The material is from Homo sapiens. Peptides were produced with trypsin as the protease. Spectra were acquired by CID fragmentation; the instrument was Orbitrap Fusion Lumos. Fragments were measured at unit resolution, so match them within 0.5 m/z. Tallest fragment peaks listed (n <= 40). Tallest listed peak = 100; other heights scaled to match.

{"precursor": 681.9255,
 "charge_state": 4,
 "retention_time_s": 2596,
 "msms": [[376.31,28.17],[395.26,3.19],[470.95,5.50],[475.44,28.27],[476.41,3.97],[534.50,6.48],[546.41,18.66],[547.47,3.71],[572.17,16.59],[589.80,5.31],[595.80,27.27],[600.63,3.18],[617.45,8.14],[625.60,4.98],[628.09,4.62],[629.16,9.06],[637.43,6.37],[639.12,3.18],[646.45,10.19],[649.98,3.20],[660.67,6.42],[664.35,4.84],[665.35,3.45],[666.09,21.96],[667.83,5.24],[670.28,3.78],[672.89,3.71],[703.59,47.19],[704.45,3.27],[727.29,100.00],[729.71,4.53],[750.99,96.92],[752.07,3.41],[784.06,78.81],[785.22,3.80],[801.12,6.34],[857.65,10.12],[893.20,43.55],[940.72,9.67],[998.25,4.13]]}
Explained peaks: 376.31 [y1]; 475.44 [y2]; 546.41 [y3]; 617.45 [y4]; 940.72 [y7]; 470.95 [y7++]; 801.12 [b12++]; 857.65 [b13++]; 893.20 [b14++]; 998.25 [b16++]; 476.41 [y2 iso1]; 547.47 [y3 iso1]
ID: [+229.1629]-AK[+229.1629]EM[+15.9949]GLPVGTAAIAPIIAAVK[+229.1629]
Confidence: high
Modified residues: a TMT 6/10/11-plex tag on the N-terminus, a TMT 6/10/11-plex tag on K2, oxidation on M4 and a TMT 6/10/11-plex tag on K21
Calculated mass: 2723.6592 Da
Precursor mass error: +5.0 ppm
From protein: Zinc phosphodiesterase ELAC protein 2 (ELAC2, Q9BQ52)
Residues: 259-279
Organism: Homo sapiens
Order not shown by the fragments: A1-A12, P15-I16